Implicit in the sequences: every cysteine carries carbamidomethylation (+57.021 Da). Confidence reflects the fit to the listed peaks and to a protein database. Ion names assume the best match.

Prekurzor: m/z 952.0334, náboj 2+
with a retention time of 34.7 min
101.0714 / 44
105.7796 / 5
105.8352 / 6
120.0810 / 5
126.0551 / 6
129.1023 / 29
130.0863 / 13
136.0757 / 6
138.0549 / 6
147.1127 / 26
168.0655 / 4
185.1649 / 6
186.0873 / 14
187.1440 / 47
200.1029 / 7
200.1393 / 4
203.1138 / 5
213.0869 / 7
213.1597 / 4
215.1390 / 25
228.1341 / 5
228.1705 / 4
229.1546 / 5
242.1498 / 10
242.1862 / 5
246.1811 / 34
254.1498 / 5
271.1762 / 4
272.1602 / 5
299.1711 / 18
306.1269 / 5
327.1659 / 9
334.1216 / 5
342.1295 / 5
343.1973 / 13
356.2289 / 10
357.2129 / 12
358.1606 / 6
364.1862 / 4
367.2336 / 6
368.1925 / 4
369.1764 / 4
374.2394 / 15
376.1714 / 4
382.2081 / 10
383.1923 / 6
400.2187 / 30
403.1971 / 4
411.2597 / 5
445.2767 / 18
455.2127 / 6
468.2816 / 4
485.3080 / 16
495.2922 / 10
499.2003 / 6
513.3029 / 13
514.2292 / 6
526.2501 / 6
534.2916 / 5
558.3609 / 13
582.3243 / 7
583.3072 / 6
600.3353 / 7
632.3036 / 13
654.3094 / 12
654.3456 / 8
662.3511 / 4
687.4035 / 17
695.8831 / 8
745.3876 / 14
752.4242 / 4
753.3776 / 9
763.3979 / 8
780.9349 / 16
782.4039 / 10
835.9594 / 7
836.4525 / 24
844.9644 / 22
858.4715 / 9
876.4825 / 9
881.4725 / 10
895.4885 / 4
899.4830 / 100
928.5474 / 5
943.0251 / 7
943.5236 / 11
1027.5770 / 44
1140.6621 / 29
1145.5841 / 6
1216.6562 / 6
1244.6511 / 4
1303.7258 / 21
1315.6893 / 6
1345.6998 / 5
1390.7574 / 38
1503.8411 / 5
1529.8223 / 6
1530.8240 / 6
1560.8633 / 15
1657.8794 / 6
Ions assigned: 147.1127: y1; 246.1811: y2; 374.2394: y3; 445.2767: y4; 558.3609: y5; 687.4035: y6; 899.4830: y8; 1027.5770: y9; 1140.6621: y10; 1303.7258: y11; 1390.7574: y12; 695.8831: y12++; 1503.8411: y13; 752.4242: y13++; 1560.8633: y14; 780.9349: y14++; 844.9644: y15++; 215.1390: b2; 343.1973: b3; 400.2187: b4; 513.3029: b5; 600.3353: b6; 763.3979: b7; 876.4825: b8; 1216.6562: b11; 1345.6998: b12; 1529.8223: b14; 1657.8794: b15; 129.1023: y1-H2O; 130.0863: y1-NH3; 228.1705: y2-H2O; 229.1546: y2-NH3; 356.2289: y3-H2O; 357.2129: y3-NH3; 881.4725: y8-H2O; 835.9594: y15-H2O++; 836.4525: y15-NH3++; 382.2081: b4-H2O; 383.1923: b4-NH3; 495.2922: b5-H2O; 582.3243: b6-H2O; 583.3072: b6-NH3; 745.3876: b7-H2O; 858.4715: b8-H2O; 187.1440: a2; 485.3080: a5; 943.0251: parent-H2O++; 943.5236: parent-NH3++; 186.0873: int. QG; 200.1029: int. AQ; 200.1393: int. QV-CO; 213.0869: int. PD; 228.1341: int. QV; 242.1498: int. LQ; 242.1862: int. LK; 299.1711: int. LQG; 342.1295: int. PDE; 358.1606: int. DEL; 364.1862: int. LSY; 455.2127: int. PDEL; 526.2501: int. PDELA; 654.3094: int. PDELAQ; 101.0714: Imm-Q; 136.0757: Imm-Y; 1530.8240: b14 isotope
First choice: TLQGLSYLKPDELAQVK [confident]
Modified residues: none
Monoisotopic mass: 1902.0462 Da
Error: +3.2 ppm
Matched intensity: 83%
Bond coverage: 14 of 16
Neutral mass: 1902.052 Da

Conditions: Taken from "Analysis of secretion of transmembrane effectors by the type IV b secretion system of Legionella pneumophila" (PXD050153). Sample species: Legionella pneumophila. The protein sample was treated with trypsin for digestion. Note that the data were acquired on Q Exactive with HCD fragmentation.